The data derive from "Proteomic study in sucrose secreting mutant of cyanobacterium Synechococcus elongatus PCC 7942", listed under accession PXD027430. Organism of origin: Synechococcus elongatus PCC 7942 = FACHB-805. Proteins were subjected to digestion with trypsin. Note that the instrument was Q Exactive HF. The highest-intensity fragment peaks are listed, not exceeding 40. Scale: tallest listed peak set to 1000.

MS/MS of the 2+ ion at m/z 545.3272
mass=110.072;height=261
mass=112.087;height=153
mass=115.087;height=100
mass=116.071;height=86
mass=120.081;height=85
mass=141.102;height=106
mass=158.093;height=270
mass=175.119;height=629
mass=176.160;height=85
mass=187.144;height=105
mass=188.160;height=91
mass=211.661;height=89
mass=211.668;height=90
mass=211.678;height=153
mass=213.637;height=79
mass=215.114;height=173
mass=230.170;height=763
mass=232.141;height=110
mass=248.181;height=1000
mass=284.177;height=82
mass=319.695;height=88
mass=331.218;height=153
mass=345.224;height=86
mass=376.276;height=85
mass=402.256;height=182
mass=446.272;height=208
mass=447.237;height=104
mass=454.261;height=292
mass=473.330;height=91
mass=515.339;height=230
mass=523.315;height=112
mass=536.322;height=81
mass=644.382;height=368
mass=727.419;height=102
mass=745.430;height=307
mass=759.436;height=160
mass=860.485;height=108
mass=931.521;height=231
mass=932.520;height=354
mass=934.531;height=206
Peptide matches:
  (tmt)-TALETIGR [firm]
Chemical formula: C44[13C]4H85N12[15N]O15
Mass error: +0.5 ppm
Intensity explained: 49%
Measured neutral mass: 1088.640 Da
Order taken from the database: none
Peak labels: 230.170 [intact tag], 175.119 [y1], 644.382 [b4], 745.430 [b5], 158.093 [y1-NH3], 515.339 [b3], 446.272 [y4], 402.256 [b2], 215.114 [y2-NH3], 759.436 [y7], 112.087 [Imm-R-NH3], 331.218 [b1], 232.141 [y2], 727.419 [b5-H2O], 345.224 [y3], 536.322 [prec-H2O++]